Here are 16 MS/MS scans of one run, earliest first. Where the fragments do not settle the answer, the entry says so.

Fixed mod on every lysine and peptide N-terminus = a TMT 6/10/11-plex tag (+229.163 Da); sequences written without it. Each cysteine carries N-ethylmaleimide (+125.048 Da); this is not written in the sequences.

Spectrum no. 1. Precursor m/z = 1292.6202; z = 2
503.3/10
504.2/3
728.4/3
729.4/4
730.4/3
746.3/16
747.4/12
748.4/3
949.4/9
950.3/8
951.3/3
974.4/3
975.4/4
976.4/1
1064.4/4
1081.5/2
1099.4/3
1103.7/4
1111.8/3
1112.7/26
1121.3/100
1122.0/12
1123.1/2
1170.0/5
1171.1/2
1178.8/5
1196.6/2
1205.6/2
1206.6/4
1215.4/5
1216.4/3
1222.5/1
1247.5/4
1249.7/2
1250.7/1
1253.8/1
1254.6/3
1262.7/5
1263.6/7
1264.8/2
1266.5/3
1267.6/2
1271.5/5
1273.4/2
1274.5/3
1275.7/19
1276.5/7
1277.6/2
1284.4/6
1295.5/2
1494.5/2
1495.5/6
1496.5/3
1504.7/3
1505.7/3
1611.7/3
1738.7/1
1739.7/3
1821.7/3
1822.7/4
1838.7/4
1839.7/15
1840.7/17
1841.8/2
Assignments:
503.3	y4
746.3	y6
974.4	y8
1103.7	y9
1178.8	b8
728.4	y6-H2O
729.4	y6-NH3
1064.4	b7-NH3
1275.7	b9-H2O
504.2	y4 iso1
Ranked matches: {"N[Deamidated]NYATMRPDSTEIDQDTINR": "about even", "NN[Deamidated]YATMRPDSTEIDQDTINR": "less likely"}
Same sequence; the site is what is uncertain.
Protein: Collagen alpha-2(VI) chain (Col6a2, Q02788)

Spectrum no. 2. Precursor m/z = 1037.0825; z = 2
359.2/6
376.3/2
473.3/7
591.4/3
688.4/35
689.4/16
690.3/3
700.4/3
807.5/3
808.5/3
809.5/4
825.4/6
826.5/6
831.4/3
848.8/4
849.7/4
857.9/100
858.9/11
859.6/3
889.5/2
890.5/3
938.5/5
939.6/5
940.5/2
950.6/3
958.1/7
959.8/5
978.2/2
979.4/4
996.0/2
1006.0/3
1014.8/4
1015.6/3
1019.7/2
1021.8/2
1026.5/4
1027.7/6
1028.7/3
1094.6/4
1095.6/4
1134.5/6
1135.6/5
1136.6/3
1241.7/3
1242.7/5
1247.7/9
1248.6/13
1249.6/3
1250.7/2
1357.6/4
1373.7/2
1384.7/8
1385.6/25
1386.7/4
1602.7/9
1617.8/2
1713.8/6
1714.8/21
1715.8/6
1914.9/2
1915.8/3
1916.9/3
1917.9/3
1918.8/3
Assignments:
376.3	y1
591.4	y3
688.4	y4
825.4	y5
938.5	y6
1094.6	y8
1241.7	y9
857.9	y13(2+)
700.4	b4
831.4	b5
1134.5	b8
1247.7	b9
1384.7	b10
807.5	y5-H2O
1019.7	y7-H2O
1027.7	prec-H2O(2+)
689.4	y4 iso1
1135.6	b8 iso1
Ranked matches: {"EPPFMFGVLHPNTK at M+1": "highly likely", "EPPFMFGVLHPN[Deamidated]TK": "less likely"}
Either deamidation, or the instrument picked a heavier isotope.
Monoisotopic mass: 2071.1330 Da
Explained intensity: 49%
Protein: Adipocyte plasma membrane-associated protein (Apmap, Q9D7N9)

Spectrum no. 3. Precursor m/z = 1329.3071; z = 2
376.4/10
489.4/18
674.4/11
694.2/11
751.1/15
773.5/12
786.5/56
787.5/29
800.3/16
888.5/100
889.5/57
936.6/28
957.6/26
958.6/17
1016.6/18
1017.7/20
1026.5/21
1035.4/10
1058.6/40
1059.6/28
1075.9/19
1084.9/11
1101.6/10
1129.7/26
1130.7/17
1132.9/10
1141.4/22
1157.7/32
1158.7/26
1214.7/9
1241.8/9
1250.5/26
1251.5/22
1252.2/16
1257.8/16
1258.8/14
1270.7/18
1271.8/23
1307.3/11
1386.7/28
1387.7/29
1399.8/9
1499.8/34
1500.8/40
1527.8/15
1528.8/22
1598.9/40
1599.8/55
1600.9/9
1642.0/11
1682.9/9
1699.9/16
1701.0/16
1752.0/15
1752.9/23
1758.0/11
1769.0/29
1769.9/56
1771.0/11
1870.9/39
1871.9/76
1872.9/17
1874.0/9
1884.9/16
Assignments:
376.4	y1
489.4	y2
786.5	y5
957.6	y7
1058.6	y8
1157.7	y9
1270.7	y10
1399.8	y11
1528.8	y12
1642.0	y13
1769.9	y14
1884.9	y15
674.4	b2
773.5	b3
888.5	b4
1016.6	b5
1129.7	b6
1387.7	b8
1500.8	b9
751.1	b9(2+)
1599.8	b10
1701.0	b11
1758.0	b12
1871.9	b13
936.6	b13(2+)
1752.0	y14-H2O
1752.9	y14-NH3
1241.8	b7-NH3
1682.9	b11-H2O
1101.6	a6
787.5	y5 iso1
889.5	b4 iso1
958.6	y7 iso1
1059.6	y8 iso1
1130.7	b6 iso1
1158.7	y9 iso1
1600.9	b10 iso1
1771.0	y14 iso1
1872.9	b13 iso1
Ranked matches: {"SKVDQIQ[Deamidated]EIVTGNPTVIK": "about even", "SKVDQIQEIVTGNPTVIK at M+1": "less likely", "SKVDQ[Deamidated]IQEIVTGNPTVIK": "less likely"}
Either deamidation, or the instrument picked a heavier isotope.
Protein: Ras GTPase-activating-like protein IQGAP1 (Iqgap1, Q9JKF1)

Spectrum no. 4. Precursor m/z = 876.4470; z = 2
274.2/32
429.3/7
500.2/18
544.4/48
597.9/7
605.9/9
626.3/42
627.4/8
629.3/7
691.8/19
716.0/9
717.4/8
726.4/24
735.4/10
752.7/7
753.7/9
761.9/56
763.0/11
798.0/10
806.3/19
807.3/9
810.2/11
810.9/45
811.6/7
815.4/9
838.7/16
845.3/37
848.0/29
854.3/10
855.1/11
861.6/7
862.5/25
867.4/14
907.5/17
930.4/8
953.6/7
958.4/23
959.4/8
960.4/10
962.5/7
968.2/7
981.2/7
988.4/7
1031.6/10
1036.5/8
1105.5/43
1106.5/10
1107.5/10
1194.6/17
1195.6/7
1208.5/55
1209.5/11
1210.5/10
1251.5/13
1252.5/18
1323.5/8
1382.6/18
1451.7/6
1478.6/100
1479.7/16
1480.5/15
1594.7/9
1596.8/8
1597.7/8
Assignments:
274.2	y2
500.2	y4
907.5	y7
1036.5	y8
1107.5	y9
1208.5	y10
1323.5	y11
1451.7	y12
726.4	y12(2+)
429.3	b2
544.4	b3
845.3	b6
958.4	b7
1105.5	b8
1252.5	b9
1478.6	b11
629.3	y5-H2O
717.4	y12-H2O(2+)
867.4	prec-H2O(2+)
959.4	b7 iso1
1106.5	b8 iso1
1209.5	y10 iso1
1479.7	b11 iso1
Ranked matches: {"AQDTAELFFED[Dehydrated]VR": "more likely than not", "AQDTAELFFE[Dehydrated]DVR": "less likely"}
Same sequence; the site is what is uncertain.
Protein: Long-chain specific acyl-CoA dehydrogenase, mitochondrial (Acadl, P51174)

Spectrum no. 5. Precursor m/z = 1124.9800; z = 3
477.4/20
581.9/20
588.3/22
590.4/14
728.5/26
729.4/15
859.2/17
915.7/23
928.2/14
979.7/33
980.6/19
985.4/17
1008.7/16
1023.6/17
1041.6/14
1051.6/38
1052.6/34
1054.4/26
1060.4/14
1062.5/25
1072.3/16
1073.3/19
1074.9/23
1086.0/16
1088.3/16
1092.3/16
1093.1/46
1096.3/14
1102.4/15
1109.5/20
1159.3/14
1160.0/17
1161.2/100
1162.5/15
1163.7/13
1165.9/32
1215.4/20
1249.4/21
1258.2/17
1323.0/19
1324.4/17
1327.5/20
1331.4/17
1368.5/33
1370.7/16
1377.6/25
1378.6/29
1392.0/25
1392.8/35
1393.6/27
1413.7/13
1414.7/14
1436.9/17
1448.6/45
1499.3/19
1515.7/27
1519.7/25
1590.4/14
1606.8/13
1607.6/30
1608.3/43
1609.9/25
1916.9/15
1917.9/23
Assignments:
477.4	y2
590.4	y3
1051.6	y7
1327.5	y9
1414.7	y10
1916.9	y14
1165.9	y16(2+)
1392.8	y20(2+)
1515.7	y23(2+)
588.3	b4
1041.6	b8
728.5	b10(2+)
979.7	b14(2+)
1161.2	b17(2+)
1392.0	b21(2+)
1448.6	b22(2+)
1023.6	b8-H2O or b15(2+)
Ranked matches: {"LSASPQEVGKPYLESFQ[Deamidated]PNLHITK at M+1": "about even", "LSASPQEVGKPYLESFQPNLHITK at M+2": "less likely", "LSASPQEVGKPYLESFQPN[Deamidated]LHITK at M+1": "less likely"}
Either deamidation, or the instrument picked a heavier isotope.

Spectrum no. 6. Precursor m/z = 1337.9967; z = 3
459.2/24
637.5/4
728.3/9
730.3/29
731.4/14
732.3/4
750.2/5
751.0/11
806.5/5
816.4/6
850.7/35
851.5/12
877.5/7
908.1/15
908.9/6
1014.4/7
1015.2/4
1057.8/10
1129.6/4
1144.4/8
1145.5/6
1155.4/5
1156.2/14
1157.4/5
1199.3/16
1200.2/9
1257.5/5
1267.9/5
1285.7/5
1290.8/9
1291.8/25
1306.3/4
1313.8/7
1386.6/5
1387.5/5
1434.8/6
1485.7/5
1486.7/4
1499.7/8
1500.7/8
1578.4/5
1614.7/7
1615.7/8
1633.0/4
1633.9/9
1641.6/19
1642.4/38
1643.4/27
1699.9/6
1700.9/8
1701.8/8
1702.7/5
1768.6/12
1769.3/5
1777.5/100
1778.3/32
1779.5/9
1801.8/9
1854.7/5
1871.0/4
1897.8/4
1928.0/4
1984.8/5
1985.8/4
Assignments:
730.3	y7
637.5	y10(2+)
1499.7	y12
850.7	y14(2+)
908.1	y15(2+)
1057.8	y18(2+)
1199.3	y21(2+)
1642.4	y29(2+)
459.2	b3
728.3	b6
1144.4	b10
1257.5	b11
1386.6	b12
1485.7	b13
1614.7	b14
1897.8	b17
1984.8	b18
1641.6	b28(2+)
1768.6	y32-NH3(2+)
731.4	y7 iso1
1145.5	b10 iso1
1387.5	b12 iso1
1486.7	b13 iso1
1500.7	y12 iso1
1615.7	b14 iso1
1985.8	b18 iso1
Ranked matches: {"GGDPGDEMGVLEVESPVSPDDSLPEKADGTVNSPR at M+1": "about even", "GGDPGDEMGVLEVESPVSPDDSLPEKADGTVN[Deamidated]SPR": "less likely"}
Either deamidation, or the instrument picked a heavier isotope.
Protein: TBC1 domain family member 4 (Tbc1d4, Q8BYJ6)

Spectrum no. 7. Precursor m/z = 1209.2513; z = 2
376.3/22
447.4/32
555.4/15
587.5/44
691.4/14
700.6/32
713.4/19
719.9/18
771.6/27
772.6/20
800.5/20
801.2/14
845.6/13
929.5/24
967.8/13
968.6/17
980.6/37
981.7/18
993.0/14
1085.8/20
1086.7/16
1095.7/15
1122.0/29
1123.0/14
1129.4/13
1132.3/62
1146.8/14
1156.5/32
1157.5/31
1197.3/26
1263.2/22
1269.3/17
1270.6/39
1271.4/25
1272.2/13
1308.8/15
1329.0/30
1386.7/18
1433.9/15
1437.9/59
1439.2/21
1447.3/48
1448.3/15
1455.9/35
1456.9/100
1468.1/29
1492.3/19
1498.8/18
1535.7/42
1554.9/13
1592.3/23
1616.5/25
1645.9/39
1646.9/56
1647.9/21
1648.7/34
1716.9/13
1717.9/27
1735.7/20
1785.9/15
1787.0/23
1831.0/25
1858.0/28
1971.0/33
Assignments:
376.3	y1
447.4	y2
980.6	y7
555.4	y8(2+)
1646.9	y13
1717.9	y14
1831.0	y15
587.5	b1
700.6	b2
771.6	b3
967.8	b5
1308.8	b8
1437.9	b9
801.2	b10(2+)
1787.0	b12
1858.0	b13
929.5	b13(2+)
1971.0	b14
800.5	y6-NH3
981.7	y7 iso1
1647.9	y13 iso1
Ranked matches: {"KLAPVQ[Deamidated]VLEYGEAIAK": "about even", "KLAPVQVLEYGEAIAK at M+1": "less likely"}
Either deamidation, or the instrument picked a heavier isotope.
Protein: Sorbin and SH3 domain-containing protein 1 (Sorbs1, Q62417)

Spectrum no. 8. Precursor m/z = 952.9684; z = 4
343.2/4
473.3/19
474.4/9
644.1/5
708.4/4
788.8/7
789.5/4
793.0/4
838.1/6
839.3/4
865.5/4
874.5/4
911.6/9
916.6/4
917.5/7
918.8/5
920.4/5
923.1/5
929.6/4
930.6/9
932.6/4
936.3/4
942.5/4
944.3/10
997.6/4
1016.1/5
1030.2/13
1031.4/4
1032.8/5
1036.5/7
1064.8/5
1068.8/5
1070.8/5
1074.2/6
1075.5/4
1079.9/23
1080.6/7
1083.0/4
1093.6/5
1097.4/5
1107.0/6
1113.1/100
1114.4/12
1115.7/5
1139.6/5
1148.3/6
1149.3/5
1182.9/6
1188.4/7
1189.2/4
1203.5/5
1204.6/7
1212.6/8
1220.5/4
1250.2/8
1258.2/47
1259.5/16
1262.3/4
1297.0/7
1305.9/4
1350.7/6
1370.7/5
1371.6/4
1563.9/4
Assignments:
473.3	y2
1204.6	y8
1148.3	y16(2+)
1212.6	y17(2+)
1262.3	y18(2+)
1139.6	b8
930.6	b14(2+)
1079.9	b24(3+)
1113.1	b25(3+)
1370.7	y10-H2O
1030.2	y23-H2O(3+) or b23-H2O(3+)
Ranked matches: {"EWTGLHDAFVETEDFKGSD[Dehydrated]DGCTMVPK": "less likely", "EWTGLHDAFVETEDFKGS[Dehydrated]DDGCTMVPK": "less likely", "EWTGLHDAFVETEDFKGSDDGCT[Dehydrated]MVPK": "less likely", "EWTGLHDAFVETED[Dehydrated]FKGSDDGCTMVPK": "less likely"}
Same sequence; the site is what is uncertain.

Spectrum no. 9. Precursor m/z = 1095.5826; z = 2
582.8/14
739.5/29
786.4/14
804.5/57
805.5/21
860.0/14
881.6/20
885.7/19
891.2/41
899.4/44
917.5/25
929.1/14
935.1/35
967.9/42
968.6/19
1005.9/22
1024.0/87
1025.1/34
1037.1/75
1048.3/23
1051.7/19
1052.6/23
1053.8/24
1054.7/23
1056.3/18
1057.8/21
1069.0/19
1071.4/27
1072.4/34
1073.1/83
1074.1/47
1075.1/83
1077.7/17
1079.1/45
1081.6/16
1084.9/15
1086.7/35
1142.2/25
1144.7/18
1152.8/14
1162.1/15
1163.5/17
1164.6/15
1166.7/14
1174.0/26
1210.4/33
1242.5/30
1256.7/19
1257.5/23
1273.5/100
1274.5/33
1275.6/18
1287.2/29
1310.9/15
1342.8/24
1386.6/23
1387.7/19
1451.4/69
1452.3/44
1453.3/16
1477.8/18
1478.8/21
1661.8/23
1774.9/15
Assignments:
1273.5	y11
1386.6	y12
1661.8	y15
1774.9	y16
804.5	b5
917.5	b6
1342.8	b10
786.4	b5-H2O
899.4	b6-H2O
1086.7	prec-H2O(2+)
805.5	b5 iso1
1274.5	y11 iso1
1387.7	y12 iso1
Ranked matches: {"WLSTSIPEAQWQ[Deamidated]SSLAR": "about even"}

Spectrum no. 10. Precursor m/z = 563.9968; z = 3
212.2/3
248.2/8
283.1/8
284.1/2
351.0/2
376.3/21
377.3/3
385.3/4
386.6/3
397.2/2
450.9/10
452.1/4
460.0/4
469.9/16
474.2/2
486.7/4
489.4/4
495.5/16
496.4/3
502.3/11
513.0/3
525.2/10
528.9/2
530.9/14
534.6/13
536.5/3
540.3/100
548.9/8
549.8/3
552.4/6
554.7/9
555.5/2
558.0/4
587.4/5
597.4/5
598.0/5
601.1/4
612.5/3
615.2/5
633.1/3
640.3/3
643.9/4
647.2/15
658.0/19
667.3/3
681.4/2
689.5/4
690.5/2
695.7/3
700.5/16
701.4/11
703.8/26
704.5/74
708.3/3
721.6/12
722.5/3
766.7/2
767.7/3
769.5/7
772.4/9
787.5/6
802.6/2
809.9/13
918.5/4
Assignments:
376.3	y1
489.4	y2
701.4	y4
772.4	y5
552.4	y8(2+)
700.5	b4
787.5	b5
918.5	b6
495.5	b7(2+)
658.0	b10(2+)
769.5	b5-H2O
450.9	b6-H2O(2+)
377.3	y1 iso1
Ranked matches: {"LMLISMAN[Ammonia-loss]DLK": "more likely than not"}

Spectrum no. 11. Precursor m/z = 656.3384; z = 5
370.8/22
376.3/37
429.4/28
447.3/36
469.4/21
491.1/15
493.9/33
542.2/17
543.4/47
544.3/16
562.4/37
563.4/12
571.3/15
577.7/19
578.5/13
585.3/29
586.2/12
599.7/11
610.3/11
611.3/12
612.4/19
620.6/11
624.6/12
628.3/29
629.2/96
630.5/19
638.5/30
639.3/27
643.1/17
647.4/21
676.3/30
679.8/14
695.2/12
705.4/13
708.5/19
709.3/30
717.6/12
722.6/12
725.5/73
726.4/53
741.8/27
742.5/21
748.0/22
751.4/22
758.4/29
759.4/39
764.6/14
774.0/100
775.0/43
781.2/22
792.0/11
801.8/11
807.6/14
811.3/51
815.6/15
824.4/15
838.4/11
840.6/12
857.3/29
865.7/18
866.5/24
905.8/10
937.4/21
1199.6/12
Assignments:
376.3	y1
447.3	y2
562.4	y3
709.3	y4
937.4	y5
469.4	y5(2+)
725.5	y10(2+)
774.0	y11(2+)
824.4	y12(2+)
630.5	b4
758.4	b5
493.9	b7(2+)
1199.6	b9
751.4	b12(2+)
612.4	b4-H2O
429.4	y2-H2O or b6(2+)
815.6	b13(2+) or y12-H2O(2+)
563.4	y3 iso1
Ranked matches: {"IDATQVEVNPFGETPEGQVVCFDAK at M+1": "highly likely"}
Monoisotopic mass: 3275.6426 Da
Explained intensity: 35%
Protein: Succinate--CoA ligase [GDP-forming] subunit beta, mitochondrial (Suclg2, Q9Z2I8)

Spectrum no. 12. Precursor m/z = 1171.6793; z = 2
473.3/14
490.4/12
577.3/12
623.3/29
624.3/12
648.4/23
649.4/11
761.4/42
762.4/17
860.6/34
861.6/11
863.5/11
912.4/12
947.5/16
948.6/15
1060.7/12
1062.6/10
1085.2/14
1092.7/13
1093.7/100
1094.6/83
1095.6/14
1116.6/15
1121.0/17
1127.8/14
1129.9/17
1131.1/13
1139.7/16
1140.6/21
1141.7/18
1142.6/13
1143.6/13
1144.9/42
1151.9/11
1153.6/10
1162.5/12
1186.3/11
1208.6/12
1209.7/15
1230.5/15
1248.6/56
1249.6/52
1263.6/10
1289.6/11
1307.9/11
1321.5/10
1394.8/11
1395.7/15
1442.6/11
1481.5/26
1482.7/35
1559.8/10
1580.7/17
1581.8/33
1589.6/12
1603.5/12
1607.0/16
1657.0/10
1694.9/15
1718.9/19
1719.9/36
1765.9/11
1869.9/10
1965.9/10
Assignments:
623.3	y5
1093.7	y7
1208.6	y8
1394.8	y10
1580.7	y12
490.4	b2
577.3	b3
648.4	b4
761.4	b5
860.6	b6
947.5	b7
1248.6	b10
1718.9	b12
624.3	y5 iso1
649.4	b4 iso1
762.4	b5 iso1
861.6	b6 iso1
1094.6	y7 iso1
1249.6	b10 iso1
Ranked matches: {"FLSAIVSSVDKIPYGMR at M+1": "almost certain"}
Monoisotopic mass: 2340.3281 Da
Explained intensity: 45%
Protein: Ras GTPase-activating-like protein IQGAP1 (Iqgap1, Q9JKF1)

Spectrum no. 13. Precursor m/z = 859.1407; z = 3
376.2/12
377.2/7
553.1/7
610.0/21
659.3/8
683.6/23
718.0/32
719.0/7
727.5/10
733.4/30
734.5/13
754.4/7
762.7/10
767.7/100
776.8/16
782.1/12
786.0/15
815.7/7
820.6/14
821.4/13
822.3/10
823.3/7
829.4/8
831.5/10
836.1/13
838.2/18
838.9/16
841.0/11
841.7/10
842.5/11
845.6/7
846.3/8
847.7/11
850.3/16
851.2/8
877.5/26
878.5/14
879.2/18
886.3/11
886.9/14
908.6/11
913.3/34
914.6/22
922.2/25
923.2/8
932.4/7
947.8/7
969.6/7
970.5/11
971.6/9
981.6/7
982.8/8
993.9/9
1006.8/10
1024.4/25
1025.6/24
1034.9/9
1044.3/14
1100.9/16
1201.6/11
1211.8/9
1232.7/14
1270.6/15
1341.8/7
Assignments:
376.2	y1
733.4	y4
820.6	y5
1024.4	y7
610.0	b10(2+)
683.6	b11(2+)
776.8	b13(2+)
850.3	b14(2+)
922.2	b16(2+)
970.5	b17(2+)
1044.3	b18(2+)
1100.9	b19(2+)
718.0	b12-H2O(2+)
767.7	b13-H2O(2+)
841.0	b14-H2O(2+)
913.3	b16-H2O(2+)
877.5	y6 or y14(2+)
734.5	y4 iso1
Ranked matches: {"AVIGDHGD[Dehydrated]EIFSVFGSPFLK": "about even", "AVIGDHGDE[Dehydrated]IFSVFGSPFLK": "less likely", "AVIGD[Dehydrated]HGDEIFSVFGSPFLK": "less likely"}
Same sequence; the site is what is uncertain.
Protein: Carboxylesterase 1D (Ces1d, Q8VCT4)

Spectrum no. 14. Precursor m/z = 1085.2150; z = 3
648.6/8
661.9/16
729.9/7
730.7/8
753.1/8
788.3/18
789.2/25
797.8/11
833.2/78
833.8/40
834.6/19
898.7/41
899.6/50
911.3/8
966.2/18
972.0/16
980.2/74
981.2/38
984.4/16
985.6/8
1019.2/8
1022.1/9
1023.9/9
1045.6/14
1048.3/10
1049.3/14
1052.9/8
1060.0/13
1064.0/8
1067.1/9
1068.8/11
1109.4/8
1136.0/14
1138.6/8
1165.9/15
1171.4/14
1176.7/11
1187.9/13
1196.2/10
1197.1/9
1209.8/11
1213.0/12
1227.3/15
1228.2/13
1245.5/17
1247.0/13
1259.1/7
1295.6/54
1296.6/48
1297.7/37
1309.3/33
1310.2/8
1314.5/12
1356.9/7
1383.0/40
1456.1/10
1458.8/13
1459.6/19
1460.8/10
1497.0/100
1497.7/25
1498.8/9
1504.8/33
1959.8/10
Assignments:
984.4	y6
1295.6	y9
648.6	y9(2+)
1458.8	y10
729.9	y10(2+)
661.9	b10(2+)
797.8	b13(2+)
833.2	b14(2+)
898.7	b15(2+)
980.2	b16(2+)
1136.0	b19(2+)
753.1	b12-H2O(2+)
788.3	b13-H2O(2+)
985.6	y6 iso1
1296.6	y9 iso1
Ranked matches: {"HGEEVTPEDVLSAAMYPDVFAQFKD": "about even"}

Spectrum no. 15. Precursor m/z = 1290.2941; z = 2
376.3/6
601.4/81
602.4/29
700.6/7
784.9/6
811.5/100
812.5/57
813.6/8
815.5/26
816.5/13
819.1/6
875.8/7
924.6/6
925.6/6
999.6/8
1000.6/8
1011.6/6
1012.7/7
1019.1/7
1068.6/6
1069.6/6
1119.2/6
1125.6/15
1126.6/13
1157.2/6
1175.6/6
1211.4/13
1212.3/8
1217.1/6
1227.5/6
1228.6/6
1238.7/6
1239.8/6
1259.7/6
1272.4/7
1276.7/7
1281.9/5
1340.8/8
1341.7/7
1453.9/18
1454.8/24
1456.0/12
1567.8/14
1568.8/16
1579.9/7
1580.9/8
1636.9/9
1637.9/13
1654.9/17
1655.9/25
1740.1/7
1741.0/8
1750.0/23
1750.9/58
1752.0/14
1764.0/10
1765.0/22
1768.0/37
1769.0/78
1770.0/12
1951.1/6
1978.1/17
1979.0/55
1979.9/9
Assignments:
376.3	y1
601.4	y3
811.5	y5
924.6	y6
1011.6	y7
1125.6	y8
1238.7	y9
1579.9	y11
1764.0	y13
700.6	b2
815.5	b3
999.6	b5
1227.5	b6
1340.8	b7
1453.9	b8
1567.8	b9
1654.9	b10
1768.0	b11
1978.1	b13
1636.9	b10-H2O
1637.9	b10-NH3
1750.0	b11-H2O
1750.9	b11-NH3
602.4	y3 iso1
812.5	y5 iso1
816.5	b3 iso1
1126.6	y8 iso1
1341.7	b7 iso1
1568.8	b9 iso1
1580.9	y11 iso1
1752.0	b11-NH3 iso1
Ranked matches: {"IKDALCLINSIPLPQK at M+1": "almost certain"}
Monoisotopic mass: 2577.5537 Da
Explained intensity: 62%
Protein: Intermembrane lipid transfer protein VPS13C (Vps13c, Q8BX70)

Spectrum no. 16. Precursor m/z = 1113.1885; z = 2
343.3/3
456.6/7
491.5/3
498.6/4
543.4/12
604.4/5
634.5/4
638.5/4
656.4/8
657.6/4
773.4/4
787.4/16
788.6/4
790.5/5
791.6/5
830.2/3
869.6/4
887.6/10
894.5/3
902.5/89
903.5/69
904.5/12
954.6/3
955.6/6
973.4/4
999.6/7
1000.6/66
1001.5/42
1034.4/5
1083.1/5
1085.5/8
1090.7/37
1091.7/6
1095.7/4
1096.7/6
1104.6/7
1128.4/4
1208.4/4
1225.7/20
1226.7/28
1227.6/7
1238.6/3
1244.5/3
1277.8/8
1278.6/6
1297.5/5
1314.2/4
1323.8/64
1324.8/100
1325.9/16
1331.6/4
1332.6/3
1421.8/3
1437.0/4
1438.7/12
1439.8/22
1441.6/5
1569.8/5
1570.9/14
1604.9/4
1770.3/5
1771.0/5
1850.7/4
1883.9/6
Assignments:
604.4	y3
790.5	y5
1000.6	y7
1226.7	y9
1323.8	y10
1438.7	y11
1569.8	y12
343.3	b1
543.4	b3
656.4	b4
787.4	b5
902.5	b6
999.6	b7
1225.7	b9
773.4	y5-NH3
1095.7	y8-H2O
1096.7	y8-NH3
1421.8	y11-NH3
638.5	b4-H2O
1604.9	b13-NH3
1001.5	y7 iso1
1227.6	y9 iso1
Ranked matches: {"LLSLMDPLLPLSVLS[Formyl]K": "highly likely"}
Monoisotopic mass: 2224.3522 Da
Explained intensity: 49%
Protein: Hormone-sensitive lipase (Lipe, P54310)

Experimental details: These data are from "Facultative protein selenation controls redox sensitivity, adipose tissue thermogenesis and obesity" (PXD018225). The biological material was derived from Mus musculus. Enzyme: trypsin. Instrument = LTQ Orbitrap Velos; fragmentation = CID. Fragment tolerance: 0.5 m/z.